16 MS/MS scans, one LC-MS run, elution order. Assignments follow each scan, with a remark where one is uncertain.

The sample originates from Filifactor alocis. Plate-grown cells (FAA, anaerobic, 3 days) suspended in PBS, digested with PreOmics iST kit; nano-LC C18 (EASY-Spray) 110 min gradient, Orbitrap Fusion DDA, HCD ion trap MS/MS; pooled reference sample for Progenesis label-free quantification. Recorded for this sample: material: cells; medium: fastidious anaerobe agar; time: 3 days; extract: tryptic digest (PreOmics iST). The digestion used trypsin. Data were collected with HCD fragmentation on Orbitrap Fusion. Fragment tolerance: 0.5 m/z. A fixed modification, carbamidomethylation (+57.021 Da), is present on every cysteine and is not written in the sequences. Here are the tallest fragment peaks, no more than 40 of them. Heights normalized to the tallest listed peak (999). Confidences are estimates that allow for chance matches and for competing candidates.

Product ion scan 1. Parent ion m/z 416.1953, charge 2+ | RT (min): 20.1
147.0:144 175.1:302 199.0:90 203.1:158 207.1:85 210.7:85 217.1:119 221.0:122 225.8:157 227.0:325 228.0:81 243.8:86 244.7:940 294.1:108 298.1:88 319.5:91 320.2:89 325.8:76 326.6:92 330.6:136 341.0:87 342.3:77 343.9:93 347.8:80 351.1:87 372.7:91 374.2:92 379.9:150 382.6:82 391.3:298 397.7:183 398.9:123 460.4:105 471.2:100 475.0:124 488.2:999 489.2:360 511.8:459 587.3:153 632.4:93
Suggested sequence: EDVPSER
Conf.: 0.70
Alternatives: something unlisted (prob. 0.30)
Ions assigned:
* 175.1 = y1
* 391.3 = y3
* 488.2 = y4
* 244.7 = y4++
* 587.3 = y5
* 374.2 = y3-NH3
* 471.2 = y4-NH3
* 227.0 = b2-H2O
* 217.1 = a2
* 489.2 = y4 13C

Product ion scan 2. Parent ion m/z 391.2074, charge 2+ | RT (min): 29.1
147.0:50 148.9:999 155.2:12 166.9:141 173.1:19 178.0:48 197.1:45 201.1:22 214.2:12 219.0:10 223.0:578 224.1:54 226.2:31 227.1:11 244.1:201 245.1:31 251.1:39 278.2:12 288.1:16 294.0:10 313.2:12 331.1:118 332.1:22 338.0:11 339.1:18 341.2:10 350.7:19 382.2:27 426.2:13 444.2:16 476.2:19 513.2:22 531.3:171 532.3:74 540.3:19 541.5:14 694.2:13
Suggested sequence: SYSISPK
Conf.: 0.95
Alternatives: -
PTMs: none
Molecular formula: C35H56N8O12
Monoisotopic mass: 780.4018 Da
Bonds covered: 4 of 6
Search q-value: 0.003
Ions assigned:
* 147.0 = y1
* 244.1 = y2
* 331.1 = y3
* 531.3 = y5
* 251.1 = b2
* 513.2 = y5-H2O
* 223.0 = a2
* 382.2 = p-H2O++
* 532.3 = y5 13C

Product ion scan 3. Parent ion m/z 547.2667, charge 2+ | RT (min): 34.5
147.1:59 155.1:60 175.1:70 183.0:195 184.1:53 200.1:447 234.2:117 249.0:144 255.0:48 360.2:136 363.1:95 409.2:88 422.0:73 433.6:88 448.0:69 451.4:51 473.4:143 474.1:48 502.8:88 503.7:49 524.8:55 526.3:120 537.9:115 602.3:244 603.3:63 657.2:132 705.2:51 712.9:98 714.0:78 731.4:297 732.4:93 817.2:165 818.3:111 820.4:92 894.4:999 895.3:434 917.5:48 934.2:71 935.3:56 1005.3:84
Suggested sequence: AQYEEIANR
Conf.: 0.95
Alternatives: -
PTMs: none
Molecular formula: C46H72N14O17
Monoisotopic mass: 1092.5200 Da
Bonds covered: 6 of 8
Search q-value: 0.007
Ions assigned:
* 175.1 = y1
* 360.2 = y3
* 473.4 = y4
* 602.3 = y5
* 731.4 = y6
* 894.4 = y7
* 448.0 = y7++
* 200.1 = b2
* 363.1 = b3
* 502.8 = y8-H2O++
* 183.0 = b2-NH3
* 732.4 = y6 13C
* 895.3 = y7 13C

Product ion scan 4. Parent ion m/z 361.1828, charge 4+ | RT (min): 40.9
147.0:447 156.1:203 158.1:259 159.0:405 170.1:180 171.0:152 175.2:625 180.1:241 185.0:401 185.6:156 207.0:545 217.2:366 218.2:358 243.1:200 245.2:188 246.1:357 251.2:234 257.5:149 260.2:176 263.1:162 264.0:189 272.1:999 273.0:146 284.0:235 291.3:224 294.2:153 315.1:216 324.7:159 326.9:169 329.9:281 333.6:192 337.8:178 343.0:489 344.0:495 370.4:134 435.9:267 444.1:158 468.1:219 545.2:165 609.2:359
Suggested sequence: unassigned

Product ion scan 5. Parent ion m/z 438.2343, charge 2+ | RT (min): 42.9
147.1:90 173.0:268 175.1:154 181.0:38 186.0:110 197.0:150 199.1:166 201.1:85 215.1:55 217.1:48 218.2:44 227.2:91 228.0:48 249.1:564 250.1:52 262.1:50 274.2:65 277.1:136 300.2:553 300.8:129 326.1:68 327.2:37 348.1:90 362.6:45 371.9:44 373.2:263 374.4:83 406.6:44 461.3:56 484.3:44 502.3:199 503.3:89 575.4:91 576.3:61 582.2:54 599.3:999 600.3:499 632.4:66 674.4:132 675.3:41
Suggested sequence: FEPEVVR
Conf.: 0.90
Alternatives: -
PTMs: none
Molecular formula: C40H62N10O12
Monoisotopic mass: 874.4549 Da
Bonds covered: 5 of 6
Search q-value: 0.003
Ions assigned:
* 175.1 = y1
* 274.2 = y2
* 373.2 = y3
* 502.3 = y4
* 599.3 = y5
* 300.2 = y5++
* 277.1 = b2
* 484.3 = y4-H2O
* 582.2 = y5-NH3
* 249.1 = a2
* 503.3 = y4 13C
* 600.3 = y5 13C

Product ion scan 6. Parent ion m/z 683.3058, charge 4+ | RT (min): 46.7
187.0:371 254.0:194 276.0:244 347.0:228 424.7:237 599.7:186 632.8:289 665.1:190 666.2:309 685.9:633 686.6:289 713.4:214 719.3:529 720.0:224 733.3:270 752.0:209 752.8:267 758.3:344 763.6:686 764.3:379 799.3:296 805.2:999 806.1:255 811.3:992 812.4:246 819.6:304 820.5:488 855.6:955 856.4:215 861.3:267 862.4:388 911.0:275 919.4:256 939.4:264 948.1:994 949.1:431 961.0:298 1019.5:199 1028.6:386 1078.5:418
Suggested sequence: EGICDTCGQALYQRDDDKEETVK
Conf.: 0.99
Alternatives: -
PTMs: only the fixed ones
Molecular formula: C110H176N32O45S2
Monoisotopic mass: 2729.1909 Da
Bonds covered: 13 of 22
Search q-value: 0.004
Ions assigned:
* 347.0 = y3
* 733.3 = y6
* 424.7 = y7++
* 763.6 = y12++
* 819.6 = y13++
* 855.6 = y14++
* 919.4 = y15++
* 948.1 = y16++
* 685.9 = y17+++
* 719.3 = y18+++
* 811.3 = y20+++
* 187.0 = b2
* 862.4 = b22+++
* 939.4 = y16-NH3++ or y16-H2O++
* 1078.5 = y9 or y18++

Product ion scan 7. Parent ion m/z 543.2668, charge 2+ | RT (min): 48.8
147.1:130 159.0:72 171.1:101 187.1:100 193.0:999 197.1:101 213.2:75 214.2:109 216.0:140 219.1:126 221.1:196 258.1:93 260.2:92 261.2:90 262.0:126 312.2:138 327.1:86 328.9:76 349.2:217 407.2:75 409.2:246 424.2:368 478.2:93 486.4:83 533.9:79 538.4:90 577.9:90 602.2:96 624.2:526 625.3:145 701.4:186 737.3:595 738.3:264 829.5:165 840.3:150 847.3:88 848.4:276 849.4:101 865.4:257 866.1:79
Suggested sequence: no peptide assigned

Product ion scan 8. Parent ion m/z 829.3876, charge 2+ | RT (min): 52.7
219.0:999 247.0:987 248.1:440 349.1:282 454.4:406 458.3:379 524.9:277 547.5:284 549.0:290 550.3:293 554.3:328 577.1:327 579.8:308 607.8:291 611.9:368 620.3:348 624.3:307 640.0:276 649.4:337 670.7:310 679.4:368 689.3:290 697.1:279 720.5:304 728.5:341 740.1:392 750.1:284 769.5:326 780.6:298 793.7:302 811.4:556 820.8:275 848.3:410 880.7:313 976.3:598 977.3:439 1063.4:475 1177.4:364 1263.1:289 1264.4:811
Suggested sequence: no peptide assigned

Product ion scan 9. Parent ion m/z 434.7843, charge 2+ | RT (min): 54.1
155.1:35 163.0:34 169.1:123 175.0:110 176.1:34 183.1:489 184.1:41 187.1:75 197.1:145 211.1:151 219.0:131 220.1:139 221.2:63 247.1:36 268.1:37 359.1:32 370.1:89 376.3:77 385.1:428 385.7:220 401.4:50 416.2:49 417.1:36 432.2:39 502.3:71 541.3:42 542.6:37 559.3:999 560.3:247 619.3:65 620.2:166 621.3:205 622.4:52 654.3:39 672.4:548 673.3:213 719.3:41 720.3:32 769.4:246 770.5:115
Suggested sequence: VPIGTIIR
Conf.: 0.95
Alternatives: -
PTMs: none
Molecular formula: C40H73N11O10
Monoisotopic mass: 867.5542 Da
Bonds covered: 6 of 7
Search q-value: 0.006
Ions assigned:
* 175.0 = y1
* 401.4 = y3
* 502.3 = y4
* 559.3 = y5
* 672.4 = y6
* 769.4 = y7
* 385.1 = y7++
* 197.1 = b2
* 541.3 = y5-H2O
* 169.1 = a2
* 560.3 = y5 13C
* 673.3 = y6 13C
* 770.5 = y7 13C

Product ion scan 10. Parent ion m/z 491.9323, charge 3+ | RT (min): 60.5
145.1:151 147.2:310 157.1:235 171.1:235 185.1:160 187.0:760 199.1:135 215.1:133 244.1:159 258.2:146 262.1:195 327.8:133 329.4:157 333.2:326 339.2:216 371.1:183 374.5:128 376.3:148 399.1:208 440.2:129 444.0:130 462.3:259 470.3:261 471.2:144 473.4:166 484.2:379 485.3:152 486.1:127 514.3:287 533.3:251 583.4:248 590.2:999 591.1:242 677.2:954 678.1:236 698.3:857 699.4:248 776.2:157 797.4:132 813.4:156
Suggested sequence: no confident match

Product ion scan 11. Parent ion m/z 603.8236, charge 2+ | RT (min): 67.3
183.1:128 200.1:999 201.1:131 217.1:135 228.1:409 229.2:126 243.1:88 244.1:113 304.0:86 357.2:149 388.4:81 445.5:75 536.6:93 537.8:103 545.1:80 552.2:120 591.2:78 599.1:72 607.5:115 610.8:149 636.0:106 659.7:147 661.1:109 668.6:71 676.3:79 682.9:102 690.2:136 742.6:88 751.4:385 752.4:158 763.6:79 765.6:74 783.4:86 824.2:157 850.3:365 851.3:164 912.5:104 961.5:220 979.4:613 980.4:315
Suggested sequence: NIEVFTDQLK
Conf.: 0.60
Alternatives: something unlisted (prob. 0.40)
Ions assigned:
* 751.4 = y6
* 850.3 = y7
* 979.4 = y8
* 228.1 = b2
* 357.2 = b3
* 243.1 = y2-NH3
* 961.5 = y8-H2O
* 200.1 = a2
* 676.3 = a6
* 752.4 = y6 13C
* 851.3 = y7 13C
* 980.4 = y8 13C

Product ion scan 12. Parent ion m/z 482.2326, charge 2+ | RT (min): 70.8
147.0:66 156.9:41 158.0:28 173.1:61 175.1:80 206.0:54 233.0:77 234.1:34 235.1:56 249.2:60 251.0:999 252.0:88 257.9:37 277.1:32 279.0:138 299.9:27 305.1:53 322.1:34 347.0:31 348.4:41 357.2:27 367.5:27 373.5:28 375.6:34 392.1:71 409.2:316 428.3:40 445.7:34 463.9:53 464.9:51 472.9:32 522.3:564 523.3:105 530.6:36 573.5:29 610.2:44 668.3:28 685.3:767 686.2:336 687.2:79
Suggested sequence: DYYLSFR
Conf.: 0.90
Alternatives: -
PTMs: none
Molecular formula: C46H62N10O13
Monoisotopic mass: 962.4498 Da
Bonds covered: 5 of 6
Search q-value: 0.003
Ions assigned:
* 175.1 = y1
* 322.1 = y2
* 409.2 = y3
* 522.3 = y4
* 685.3 = y5
* 279.0 = b2
* 305.1 = y2-NH3
* 392.1 = y3-NH3
* 668.3 = y5-NH3
* 251.0 = a2
* 523.3 = y4 13C
* 686.2 = y5 13C

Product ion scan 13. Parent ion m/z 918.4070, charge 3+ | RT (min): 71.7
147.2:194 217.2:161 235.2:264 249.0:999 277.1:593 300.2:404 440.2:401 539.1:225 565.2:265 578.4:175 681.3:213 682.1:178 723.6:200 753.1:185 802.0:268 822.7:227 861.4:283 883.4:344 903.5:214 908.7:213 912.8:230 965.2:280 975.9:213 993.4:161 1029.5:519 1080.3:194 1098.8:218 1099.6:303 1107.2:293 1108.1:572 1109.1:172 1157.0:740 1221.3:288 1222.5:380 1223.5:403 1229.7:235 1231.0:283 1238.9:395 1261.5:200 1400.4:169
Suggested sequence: no reliable match

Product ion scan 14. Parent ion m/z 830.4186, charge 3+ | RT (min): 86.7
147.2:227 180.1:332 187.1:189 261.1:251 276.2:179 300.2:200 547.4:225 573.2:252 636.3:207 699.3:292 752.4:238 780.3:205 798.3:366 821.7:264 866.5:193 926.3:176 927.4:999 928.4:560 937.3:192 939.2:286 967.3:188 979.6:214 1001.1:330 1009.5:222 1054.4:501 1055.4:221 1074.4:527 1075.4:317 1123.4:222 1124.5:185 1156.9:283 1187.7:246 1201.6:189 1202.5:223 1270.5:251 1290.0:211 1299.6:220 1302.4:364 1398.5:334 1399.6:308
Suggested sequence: RVQGEEVEFLTFSTNDTFLTR
Conf.: 0.99
Alternatives: -
PTMs: none
Molecular formula: C110H169N29O37
Monoisotopic mass: 2488.2234 Da
Bonds covered: 11 of 20
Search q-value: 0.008
Ions assigned:
* 276.2 = y2
* 752.4 = y6
* 866.5 = y7
* 967.3 = y8
* 1054.4 = y9
* 1201.6 = y10
* 1302.4 = y11
* 699.3 = b6
* 798.3 = b7
* 927.4 = b8
* 1074.4 = b9
* 780.3 = b7-H2O
* 928.4 = b8 13C
* 1055.4 = y9 13C
* 1075.4 = b9 13C

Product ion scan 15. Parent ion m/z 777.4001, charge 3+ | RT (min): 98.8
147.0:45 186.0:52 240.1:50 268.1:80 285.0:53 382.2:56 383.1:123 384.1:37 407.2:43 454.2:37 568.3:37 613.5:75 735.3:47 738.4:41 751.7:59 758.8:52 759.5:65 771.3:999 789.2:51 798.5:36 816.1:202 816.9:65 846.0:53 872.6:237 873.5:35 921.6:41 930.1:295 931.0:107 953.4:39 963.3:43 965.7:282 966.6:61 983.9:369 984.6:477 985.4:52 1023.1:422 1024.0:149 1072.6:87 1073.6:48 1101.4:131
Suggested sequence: no reliable match

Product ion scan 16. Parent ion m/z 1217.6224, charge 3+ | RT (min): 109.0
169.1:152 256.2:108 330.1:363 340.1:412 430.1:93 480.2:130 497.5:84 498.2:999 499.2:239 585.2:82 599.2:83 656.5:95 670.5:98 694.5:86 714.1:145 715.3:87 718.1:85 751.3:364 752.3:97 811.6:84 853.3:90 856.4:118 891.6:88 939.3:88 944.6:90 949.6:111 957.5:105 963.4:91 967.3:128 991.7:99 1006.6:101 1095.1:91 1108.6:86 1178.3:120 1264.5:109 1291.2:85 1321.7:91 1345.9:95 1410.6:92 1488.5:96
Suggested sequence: none found